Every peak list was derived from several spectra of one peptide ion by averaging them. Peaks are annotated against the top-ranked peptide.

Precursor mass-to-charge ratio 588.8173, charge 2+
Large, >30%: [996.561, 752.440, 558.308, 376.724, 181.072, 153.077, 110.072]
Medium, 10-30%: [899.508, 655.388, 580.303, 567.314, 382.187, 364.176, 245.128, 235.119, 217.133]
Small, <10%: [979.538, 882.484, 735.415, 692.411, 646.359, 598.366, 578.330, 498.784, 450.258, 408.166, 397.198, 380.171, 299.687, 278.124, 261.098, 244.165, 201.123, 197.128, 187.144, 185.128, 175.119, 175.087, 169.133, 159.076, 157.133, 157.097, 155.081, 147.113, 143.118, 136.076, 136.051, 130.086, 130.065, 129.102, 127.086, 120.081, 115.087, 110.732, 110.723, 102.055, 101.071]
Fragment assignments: imm(H) (110.072); imm(F) (120.081); int. PG-CO (127.086); int. GV-CO (129.102); a1 (153.077); int. PG (155.081); int. GV (157.097); y1 (175.119); b1 (181.072); int. PF-CO (217.133); int. PF (245.128); b2 (278.124); y6++ (299.687); y8++ (376.724); a3 (397.198); y9++ (450.258); y10++ (498.784); precursor-NH3++ (580.303); y6 (598.366); y7 (655.388); y8-NH3 (735.415); y8 (752.440); y9-NH3 (882.484); y9 (899.508); y10-NH3 (979.538); y10 (996.561)
Suggested sequence: [Carbamyl]-HPFPGPGLGVR, firm
Share of listed intensity explained: 70% | Protein: GMP synthase [glutamine-hydrolyzing] (guaA, P04079) | Residues: 401-411 | Protein's organism: Escherichia coli | Residues whose order the peaks leave open: P6-V10

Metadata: Taxonomy: Escherichia coli. For these spectra the fragmentation method was HCD.